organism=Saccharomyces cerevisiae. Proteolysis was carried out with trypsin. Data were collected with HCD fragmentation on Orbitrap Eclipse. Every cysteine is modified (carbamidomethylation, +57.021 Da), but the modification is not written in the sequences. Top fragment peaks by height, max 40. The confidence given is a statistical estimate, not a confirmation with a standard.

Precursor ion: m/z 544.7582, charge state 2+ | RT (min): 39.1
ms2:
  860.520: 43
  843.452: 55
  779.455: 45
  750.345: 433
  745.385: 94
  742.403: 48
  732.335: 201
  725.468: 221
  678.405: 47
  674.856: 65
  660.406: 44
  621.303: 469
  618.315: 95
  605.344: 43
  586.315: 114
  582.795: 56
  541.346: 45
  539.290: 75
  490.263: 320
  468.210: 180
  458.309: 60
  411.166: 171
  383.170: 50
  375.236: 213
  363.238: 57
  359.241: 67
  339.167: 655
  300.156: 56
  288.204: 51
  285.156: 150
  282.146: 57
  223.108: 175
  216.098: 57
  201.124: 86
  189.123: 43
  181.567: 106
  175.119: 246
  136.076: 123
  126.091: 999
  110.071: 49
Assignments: y(1) = 175.119 | y(2) = 288.204 | y(3) = 375.236 | y(4) = 490.263 | y(5) = 621.303 | y(6) = 750.345 | b(3) = 339.167 | b(4) = 468.210 | y(6)-H2O = 732.335 | int. SL = 201.124 | int. K[+42.0106]E-H2O = 282.146 | int. K[+42.0106]E = 300.156 | Imm-K(ac)-NH3 = 126.091
Candidate sequences:
1. [-17.0265]-QGK[+42.0106]EMDSLR (prob. 99%)
PTMs: cyclisation to pyroglutamate on the N-terminus and acetylation on K3
Chemical formula: C44H73N13O17S
Calculated monoisotopic mass: 1087.4968 Da
Mass error: +4.6 ppm
Cleavages seen: 6 of 8
Order taken from the database: Q1-K3